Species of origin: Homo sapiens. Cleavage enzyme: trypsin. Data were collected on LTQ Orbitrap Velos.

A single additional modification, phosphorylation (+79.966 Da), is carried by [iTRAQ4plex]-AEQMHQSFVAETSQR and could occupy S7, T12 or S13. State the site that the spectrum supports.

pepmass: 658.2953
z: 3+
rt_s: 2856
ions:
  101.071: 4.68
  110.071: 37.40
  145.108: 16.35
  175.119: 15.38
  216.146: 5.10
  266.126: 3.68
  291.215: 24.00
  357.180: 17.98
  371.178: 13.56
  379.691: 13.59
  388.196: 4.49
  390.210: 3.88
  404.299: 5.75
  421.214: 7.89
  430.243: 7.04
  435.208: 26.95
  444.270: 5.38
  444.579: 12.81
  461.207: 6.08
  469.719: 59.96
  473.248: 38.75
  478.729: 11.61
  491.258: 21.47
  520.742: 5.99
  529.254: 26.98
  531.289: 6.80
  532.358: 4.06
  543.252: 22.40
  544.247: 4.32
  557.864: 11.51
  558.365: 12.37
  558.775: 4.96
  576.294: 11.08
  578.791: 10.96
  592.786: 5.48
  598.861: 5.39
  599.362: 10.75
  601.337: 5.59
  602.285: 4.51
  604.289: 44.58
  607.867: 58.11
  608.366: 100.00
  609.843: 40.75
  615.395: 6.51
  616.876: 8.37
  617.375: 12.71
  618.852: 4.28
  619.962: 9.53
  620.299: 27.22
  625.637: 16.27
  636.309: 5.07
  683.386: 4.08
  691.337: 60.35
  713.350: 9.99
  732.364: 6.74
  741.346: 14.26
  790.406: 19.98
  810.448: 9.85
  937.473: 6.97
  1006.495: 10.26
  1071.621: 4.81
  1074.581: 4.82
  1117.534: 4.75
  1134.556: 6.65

The signal assigned to y4 at 491.258, y5 at 620.299 and y6 at 691.337 is compatible with S7 and not with T12. There is a fit between y4 at 491.258, y5 at 620.299 and y6 at 691.337 and S7, and none between y4 at 491.258, y5 at 620.299 and y6 at 691.337 and S13. S7 is the modified position, so the peptide reads [iTRAQ4plex]-AEQMHQS[Phospho]FVAETSQR.

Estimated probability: 0.99
Fragment ions: 101.071 (Q immonium), 110.071 (H immonium), 145.108 (tag ion), 175.119 (y1), 216.146 (b1), 266.126 (internal-HQ), 371.178 (b5^2), 390.210 (y3), 435.208 (b6^2), 469.719 (b7-H3PO4^2), 473.248 (b3), 491.258 (y4), 543.252 (b8-H3PO4^2), 576.294 (a4), 592.786 (b9-H3PO4^2), 602.285 (y5-H2O), 604.289 (b4), 620.299 (y5), 625.637 (p-H3PO4^3), 636.309 (y11-H3PO4^2), 691.337 (y6), 713.350 (a5), 741.346 (b5), 790.406 (y7), 937.473 (y8), 1006.495 (y9-H3PO4), 1134.556 (y10-H3PO4)